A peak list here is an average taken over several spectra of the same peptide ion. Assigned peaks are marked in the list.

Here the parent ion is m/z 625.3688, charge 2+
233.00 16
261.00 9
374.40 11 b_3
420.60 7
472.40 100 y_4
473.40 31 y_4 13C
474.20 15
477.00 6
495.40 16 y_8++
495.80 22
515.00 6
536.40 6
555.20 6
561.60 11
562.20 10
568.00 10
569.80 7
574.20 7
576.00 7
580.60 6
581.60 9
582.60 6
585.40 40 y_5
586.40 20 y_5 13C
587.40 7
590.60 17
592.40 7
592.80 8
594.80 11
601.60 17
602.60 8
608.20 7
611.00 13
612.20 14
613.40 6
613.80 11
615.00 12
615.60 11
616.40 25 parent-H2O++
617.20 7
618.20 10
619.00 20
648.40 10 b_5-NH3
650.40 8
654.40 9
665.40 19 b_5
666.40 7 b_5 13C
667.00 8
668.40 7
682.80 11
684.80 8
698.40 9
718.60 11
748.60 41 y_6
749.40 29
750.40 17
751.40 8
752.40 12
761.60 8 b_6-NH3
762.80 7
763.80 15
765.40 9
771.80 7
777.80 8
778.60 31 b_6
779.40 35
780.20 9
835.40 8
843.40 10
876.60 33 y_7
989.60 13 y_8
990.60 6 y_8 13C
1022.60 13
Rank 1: LFLQYLPSIR
Match confidence: 99%
Formula: C61H96N14O14; Calculated monoisotopic mass: 1248.7230 Da; Order not shown by the fragments: L1-F2, P7-R10

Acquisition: The biological source of the sample is Danio rerio. Frag. method: CID. The fragment scans are low resolution (about ±0.5 m/z).